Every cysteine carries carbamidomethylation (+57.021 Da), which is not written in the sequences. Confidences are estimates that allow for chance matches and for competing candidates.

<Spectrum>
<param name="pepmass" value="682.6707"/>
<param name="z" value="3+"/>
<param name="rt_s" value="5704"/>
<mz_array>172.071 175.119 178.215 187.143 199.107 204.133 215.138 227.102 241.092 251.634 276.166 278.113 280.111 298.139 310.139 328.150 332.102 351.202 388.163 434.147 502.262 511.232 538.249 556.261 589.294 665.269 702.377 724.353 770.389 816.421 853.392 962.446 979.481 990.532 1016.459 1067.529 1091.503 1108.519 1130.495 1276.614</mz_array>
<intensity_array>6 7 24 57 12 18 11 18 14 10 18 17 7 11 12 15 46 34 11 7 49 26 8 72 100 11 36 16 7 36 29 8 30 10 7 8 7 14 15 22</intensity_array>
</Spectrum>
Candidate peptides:
- TLPETLDPAEYNISPETR (confidence 99%)
Precursor mass error: -2.5 ppm
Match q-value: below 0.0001
Observed mass: 2044.990 Da
Order not shown by the fragments: T1-L2, P3-D7, P8-A9, P15-E16
Identified fragments: {"y5": 589.294, "internal PETLD": 556.261, "a2": 187.143, "y4": 502.262, "y6": 702.377, "y7": 816.421, "y8": 979.481, "y11": 1276.614, "internal PE": 227.102, "y2": 276.166, "internal YN": 278.113, "internal PET": 328.150, "y9": 1108.519, "internal PET-H2O": 310.139, "internal PE-CO": 199.107, "b2": 215.138, "internal PAE": 298.139, "y4++": 251.634, "b10": 1067.529, "y9-NH3": 1091.503, "b7": 770.389, "y1": 175.119}

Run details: The specimen is from Homo sapiens. Recorded for this sample: material: retinal pigment epithelium, organelle-enriched fraction; clinical group: no AMD (Minnesota Grading System stage 1). Protease: trypsin. Note that the instrument was Orbitrap Fusion Lumos.